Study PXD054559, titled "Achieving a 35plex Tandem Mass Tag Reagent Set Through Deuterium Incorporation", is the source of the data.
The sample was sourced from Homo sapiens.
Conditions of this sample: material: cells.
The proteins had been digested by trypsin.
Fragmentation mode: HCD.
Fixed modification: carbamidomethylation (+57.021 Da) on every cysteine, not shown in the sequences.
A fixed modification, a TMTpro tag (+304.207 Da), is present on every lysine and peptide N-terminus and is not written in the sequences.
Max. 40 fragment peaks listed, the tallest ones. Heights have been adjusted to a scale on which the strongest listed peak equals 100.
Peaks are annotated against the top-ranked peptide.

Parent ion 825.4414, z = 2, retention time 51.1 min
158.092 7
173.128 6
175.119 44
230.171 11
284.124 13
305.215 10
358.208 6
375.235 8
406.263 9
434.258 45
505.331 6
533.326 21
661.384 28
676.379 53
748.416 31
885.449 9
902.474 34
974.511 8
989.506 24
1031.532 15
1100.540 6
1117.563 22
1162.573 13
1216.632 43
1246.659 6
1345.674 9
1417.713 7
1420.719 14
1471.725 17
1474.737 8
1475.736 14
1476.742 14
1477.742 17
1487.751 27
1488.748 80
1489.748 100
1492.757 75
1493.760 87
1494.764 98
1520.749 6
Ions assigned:
* 158.09 = y1-NH3
* 175.12 = y1
* 284.12 = internal-PEG
* 305.22 = whole tag
* 358.21 = y3-NH3
* 375.24 = y3
* 406.26 = a1
* 434.26 = b1
* 505.33 = a2
* 533.33 = b2
* 661.38 = b3
* 676.38 = y6
* 748.42 = b4
* 885.45 = y8-NH3
* 902.47 = y8
* 974.51 = b6
* 989.51 = y9
* 1031.53 = b7
* 1100.54 = y10-NH3
* 1117.56 = y10
* 1162.57 = b8
* 1216.63 = y11
* 1345.67 = b10-NH3
Possible sequences:
1) EVQSPEGMISLR (90%)
Elemental formula: C64[13C]7H121N17[15N]2O23S
Theoretical neutral mass: 1648.8779 Da
Share of listed intensity explained: 44%
Backbone bonds with an ion: 9 of 11
Protein's organism: Homo sapiens
Measured neutral mass: 1648.868 Da